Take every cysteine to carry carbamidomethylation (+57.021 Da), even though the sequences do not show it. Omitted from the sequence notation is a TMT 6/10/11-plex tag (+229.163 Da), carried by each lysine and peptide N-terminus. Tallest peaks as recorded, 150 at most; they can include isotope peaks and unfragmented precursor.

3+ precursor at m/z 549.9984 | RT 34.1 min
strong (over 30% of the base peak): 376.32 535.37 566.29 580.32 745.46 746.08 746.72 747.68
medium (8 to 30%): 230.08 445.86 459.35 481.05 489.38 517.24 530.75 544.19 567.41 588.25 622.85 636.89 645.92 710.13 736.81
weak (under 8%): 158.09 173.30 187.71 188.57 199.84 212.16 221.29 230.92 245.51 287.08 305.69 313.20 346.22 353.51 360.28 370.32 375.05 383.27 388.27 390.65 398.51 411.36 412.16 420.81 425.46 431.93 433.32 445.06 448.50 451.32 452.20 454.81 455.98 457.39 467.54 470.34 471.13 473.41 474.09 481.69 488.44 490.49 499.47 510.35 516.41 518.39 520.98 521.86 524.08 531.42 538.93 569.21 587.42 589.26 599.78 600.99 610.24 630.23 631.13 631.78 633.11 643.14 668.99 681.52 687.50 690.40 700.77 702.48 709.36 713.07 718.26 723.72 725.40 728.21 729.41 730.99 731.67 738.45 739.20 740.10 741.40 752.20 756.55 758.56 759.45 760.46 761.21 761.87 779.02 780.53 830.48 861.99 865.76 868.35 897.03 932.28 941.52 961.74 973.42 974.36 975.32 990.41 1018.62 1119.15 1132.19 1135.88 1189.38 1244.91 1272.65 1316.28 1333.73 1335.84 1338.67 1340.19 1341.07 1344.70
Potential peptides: no reliable match
Neutral mass: 1646.973 Da

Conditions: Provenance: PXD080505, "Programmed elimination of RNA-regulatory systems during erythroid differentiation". Species in the dataset: Homo sapiens and Mus musculus. Proteins were subjected to digestion with trypsin. Peptide fragmentation: CID. The fragment scans are low resolution (about ±0.5 m/z).